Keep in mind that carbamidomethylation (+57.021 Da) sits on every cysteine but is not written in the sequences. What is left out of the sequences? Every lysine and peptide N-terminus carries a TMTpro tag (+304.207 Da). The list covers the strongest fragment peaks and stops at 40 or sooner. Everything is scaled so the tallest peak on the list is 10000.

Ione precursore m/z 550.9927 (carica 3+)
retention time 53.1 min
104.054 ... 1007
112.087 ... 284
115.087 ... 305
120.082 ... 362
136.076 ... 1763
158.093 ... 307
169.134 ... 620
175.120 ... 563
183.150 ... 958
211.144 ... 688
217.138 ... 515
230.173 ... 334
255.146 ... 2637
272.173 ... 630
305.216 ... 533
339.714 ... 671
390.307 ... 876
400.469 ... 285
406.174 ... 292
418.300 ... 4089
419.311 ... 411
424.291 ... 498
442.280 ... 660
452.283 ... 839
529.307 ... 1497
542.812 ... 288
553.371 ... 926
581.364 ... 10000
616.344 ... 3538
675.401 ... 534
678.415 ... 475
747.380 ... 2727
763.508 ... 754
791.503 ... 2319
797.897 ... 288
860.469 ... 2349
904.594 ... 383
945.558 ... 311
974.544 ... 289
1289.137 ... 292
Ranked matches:
1. LYPILMSSGLPR - 0.99
Chemical formula: C70[13C]7H128N16[15N]2O19S
Theoretical neutral mass: 1649.9499 Da
Explained intensity: 85%
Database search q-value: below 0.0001
Protein: Synergin gamma (Synrg, Q5SV85)
Protein positions: 319-330
Taxon: Mus musculus
Residues whose order the peaks leave open: G9-L10
Labelled peaks: 104.054 immonium M, 112.087 immonium R-NH3, 136.076 immonium Y, 158.093 y1-NH3, 175.120 y1, 183.150 internal-PI-CO, 211.144 internal-PI, 255.146 y2-NH3, 272.173 y2, 305.216 whole tag, 390.307 a1, 418.300 b1, 442.280 y4, 529.307 y5, 553.371 a2, 581.364 b2, 616.344 y6, 678.415 b3, 747.380 y7, 763.508 a4, 791.503 b4, 860.469 y8, 904.594 b5

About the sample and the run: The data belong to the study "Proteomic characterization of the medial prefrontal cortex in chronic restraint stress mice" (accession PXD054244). The sample originates from Mus musculus. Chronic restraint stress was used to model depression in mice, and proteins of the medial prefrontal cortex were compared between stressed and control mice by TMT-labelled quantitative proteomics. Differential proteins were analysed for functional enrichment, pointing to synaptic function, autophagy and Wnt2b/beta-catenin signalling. The sample: material: medial prefrontal cortex. The proteins were cleaved with trypsin. MS instrument: Orbitrap Fusion Lumos.